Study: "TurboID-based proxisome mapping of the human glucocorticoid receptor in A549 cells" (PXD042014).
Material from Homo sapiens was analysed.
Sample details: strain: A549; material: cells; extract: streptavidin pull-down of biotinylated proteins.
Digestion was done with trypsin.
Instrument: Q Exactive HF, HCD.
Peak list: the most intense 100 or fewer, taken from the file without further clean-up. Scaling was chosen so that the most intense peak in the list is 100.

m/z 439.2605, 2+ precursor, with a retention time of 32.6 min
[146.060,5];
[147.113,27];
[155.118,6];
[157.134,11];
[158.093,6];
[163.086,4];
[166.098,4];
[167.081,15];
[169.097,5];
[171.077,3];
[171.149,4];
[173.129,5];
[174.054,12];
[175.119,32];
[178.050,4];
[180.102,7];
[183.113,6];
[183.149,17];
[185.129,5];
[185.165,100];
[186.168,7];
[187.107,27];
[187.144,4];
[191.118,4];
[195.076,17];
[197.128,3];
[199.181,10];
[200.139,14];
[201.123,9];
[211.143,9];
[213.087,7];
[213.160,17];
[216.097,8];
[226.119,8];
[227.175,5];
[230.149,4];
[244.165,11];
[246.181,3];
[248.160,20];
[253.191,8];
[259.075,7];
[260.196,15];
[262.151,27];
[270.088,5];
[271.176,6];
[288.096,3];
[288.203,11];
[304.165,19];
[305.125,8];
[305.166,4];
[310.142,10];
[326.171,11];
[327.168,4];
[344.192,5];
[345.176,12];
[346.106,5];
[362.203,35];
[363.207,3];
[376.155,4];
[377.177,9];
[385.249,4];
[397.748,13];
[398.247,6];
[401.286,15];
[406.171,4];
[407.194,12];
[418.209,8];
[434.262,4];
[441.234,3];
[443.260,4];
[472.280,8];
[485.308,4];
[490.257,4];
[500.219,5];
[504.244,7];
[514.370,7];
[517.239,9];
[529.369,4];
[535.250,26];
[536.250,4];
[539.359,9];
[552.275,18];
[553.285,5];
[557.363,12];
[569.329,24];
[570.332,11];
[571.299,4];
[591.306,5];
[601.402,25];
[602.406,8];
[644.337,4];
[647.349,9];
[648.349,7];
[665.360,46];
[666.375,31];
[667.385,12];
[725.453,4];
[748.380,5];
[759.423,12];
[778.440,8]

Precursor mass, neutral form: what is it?
876.506 Da; that is (m/z − 1.00728) times 2.

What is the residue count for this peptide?
Residues: 7.

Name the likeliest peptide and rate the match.
VIIW(kyn)NTK, probability 90%

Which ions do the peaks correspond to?
147.11 y1, 185.17 a2, 186.17 a2 M+1, 213.16 b2, 230.15 y2-18, 248.16 y2, 344.19 y3-18, 345.18 y3-17, 362.20 y3, 363.21 y3 M+1, 406.17 int W(kyn)NT, 418.21 int IW(kyn)N, 535.25 y4-17, 536.25 y4-17 M+1, 552.28 y4, 647.35 y5-18, 648.35 y5-18 M+1, 665.36 y5, 778.44 y6

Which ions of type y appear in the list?
y1, y2, y3, y4, y5 and y6.

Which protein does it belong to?
Myoferlin (MYOF, Q9NZM1), residues 1792 to 1798.

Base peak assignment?
mz=185.165; ion=a2; description=the first 2 residues (VI), charge 1+, minus CO

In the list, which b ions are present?
b2.